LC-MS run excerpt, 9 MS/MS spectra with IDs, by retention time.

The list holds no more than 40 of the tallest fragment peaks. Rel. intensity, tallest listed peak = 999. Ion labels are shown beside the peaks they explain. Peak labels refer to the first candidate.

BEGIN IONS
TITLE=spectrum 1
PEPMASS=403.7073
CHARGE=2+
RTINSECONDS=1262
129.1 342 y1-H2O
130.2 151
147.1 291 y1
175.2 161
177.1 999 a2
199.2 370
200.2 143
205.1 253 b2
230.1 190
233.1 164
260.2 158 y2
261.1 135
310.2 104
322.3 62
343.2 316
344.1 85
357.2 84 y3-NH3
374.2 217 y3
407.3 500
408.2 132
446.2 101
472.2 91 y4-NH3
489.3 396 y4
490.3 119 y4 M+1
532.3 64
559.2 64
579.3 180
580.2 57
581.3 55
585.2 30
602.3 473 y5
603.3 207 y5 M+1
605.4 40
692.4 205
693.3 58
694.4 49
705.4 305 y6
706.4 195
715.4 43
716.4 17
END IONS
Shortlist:
1) TCLDNLK	90%
Taxon: Homo sapiens

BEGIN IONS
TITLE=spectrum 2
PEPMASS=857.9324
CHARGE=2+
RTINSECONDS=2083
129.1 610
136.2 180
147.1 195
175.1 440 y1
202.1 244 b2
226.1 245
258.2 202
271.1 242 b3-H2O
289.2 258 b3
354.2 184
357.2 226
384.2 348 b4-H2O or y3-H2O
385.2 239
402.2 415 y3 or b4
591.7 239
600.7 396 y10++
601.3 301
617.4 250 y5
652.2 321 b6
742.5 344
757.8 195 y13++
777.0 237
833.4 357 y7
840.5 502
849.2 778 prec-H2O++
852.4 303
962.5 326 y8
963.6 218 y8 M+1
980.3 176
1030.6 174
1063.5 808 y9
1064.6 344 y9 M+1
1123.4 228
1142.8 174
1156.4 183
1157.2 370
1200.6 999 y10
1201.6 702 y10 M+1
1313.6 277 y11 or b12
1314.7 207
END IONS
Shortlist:
1) SNSLIHTECLSQVQR	90%
Taxon: Homo sapiens

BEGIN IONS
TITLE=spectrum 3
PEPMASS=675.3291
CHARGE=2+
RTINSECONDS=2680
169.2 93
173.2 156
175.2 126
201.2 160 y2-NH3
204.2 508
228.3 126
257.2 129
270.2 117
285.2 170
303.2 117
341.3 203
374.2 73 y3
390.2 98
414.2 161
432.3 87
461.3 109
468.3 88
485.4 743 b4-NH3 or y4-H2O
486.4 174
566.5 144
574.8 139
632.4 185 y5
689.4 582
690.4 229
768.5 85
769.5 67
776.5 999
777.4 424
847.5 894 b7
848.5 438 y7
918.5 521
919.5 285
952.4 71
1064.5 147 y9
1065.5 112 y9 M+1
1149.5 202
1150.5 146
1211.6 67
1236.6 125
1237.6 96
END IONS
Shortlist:
1) ERICSEEERAK	90%
Taxon: Homo sapiens

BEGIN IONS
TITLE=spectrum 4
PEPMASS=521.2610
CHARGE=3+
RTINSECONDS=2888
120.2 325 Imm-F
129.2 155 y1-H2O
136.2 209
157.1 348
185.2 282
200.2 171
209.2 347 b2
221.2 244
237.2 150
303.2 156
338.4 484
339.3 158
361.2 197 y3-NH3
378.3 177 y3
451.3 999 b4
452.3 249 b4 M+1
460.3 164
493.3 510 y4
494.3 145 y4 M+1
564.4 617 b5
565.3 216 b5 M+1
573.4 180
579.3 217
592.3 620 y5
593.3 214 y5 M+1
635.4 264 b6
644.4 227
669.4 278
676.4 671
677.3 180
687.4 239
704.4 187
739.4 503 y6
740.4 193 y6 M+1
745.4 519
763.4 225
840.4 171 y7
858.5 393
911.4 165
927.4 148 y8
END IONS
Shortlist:
1) HAELIASTFVDQCK	90%
Taxon: Homo sapiens

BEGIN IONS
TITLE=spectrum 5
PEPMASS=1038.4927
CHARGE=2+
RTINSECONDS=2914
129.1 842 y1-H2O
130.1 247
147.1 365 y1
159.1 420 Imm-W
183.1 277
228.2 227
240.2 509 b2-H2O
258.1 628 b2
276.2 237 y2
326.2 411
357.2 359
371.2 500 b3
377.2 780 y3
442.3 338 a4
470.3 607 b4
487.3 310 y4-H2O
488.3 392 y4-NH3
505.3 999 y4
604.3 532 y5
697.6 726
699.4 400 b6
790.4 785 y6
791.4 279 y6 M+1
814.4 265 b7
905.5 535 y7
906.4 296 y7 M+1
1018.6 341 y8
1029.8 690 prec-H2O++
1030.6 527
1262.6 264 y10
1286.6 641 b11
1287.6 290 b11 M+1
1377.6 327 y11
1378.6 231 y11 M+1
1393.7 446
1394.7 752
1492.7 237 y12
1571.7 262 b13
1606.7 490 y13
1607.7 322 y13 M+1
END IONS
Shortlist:
1) KELVNDDEDIDWVQTEK	99%
Intensity explained: 78%
Bond coverage: 14 of 16
Taxon: Homo sapiens

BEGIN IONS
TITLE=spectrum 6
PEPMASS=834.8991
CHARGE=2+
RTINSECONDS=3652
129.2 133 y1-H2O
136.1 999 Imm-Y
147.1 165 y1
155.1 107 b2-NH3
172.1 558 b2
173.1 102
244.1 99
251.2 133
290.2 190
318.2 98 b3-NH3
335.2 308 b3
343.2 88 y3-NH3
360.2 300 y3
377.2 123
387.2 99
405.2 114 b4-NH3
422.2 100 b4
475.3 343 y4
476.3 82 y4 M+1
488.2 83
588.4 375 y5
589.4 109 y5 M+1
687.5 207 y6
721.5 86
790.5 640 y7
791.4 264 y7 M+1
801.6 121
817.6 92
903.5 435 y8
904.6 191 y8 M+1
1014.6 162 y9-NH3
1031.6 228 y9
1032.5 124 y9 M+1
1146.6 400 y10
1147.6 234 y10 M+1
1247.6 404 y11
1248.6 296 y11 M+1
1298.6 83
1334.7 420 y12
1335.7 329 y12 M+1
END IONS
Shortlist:
1) GNYSTDQLCVLDNVK	90%
Taxon: Homo sapiens

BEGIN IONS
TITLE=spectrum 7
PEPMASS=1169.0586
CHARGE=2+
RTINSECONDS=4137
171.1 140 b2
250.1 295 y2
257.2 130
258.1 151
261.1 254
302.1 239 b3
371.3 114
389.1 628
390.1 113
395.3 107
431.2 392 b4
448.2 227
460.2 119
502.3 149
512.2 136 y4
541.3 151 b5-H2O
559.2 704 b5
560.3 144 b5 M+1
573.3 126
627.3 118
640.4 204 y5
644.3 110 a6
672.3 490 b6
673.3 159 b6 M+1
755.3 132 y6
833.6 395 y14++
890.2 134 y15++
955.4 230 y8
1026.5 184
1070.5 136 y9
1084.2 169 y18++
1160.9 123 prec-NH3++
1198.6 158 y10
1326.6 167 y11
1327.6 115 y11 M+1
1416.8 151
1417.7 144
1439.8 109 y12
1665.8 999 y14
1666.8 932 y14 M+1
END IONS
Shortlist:
1) AVMEQIPEIQKDSLDQFDCK	90%
Taxon: Homo sapiens

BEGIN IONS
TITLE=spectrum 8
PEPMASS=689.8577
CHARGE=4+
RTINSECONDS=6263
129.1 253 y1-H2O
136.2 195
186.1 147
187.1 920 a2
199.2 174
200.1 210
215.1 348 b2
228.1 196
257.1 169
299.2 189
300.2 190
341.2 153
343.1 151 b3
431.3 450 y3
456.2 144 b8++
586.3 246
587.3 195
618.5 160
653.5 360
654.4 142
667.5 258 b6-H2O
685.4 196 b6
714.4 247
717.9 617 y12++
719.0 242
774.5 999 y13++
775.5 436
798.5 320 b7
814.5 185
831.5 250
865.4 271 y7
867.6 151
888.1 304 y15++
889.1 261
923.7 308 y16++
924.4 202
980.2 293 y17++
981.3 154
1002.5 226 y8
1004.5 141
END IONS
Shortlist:
1) TIQQTLILANILEACEHMTSDQRK	90%
Taxon: Homo sapiens

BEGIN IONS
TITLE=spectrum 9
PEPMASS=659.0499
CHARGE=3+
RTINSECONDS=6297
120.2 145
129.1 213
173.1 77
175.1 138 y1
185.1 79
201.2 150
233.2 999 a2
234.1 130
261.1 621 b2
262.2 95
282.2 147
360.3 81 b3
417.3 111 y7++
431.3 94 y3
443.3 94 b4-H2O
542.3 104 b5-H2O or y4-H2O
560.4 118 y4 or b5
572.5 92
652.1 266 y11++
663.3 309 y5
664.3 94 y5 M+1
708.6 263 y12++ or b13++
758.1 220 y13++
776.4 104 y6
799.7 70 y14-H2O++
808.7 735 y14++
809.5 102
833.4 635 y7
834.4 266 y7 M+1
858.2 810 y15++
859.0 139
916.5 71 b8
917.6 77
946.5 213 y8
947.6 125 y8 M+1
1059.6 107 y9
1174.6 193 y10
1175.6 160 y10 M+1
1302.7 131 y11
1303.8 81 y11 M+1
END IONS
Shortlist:
1) FLVTVIKDLLGLCEQKR	90%
Taxon: Homo sapiens

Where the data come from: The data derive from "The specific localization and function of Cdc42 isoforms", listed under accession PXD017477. Origin (species): Homo sapiens. Recorded for this sample: strain: HEK; material: cell lysate; extract: GFP-Trap immunoprecipitation, on-bead trypsin/LysC digest; time: 2 days after transfection. The proteins underwent trypsin digestion. The peptide ions were fragmented by HCD; the mass spectrometer was Orbitrap Fusion. Low-resolution MS/MS; allow 0.5 m/z on fragment masses.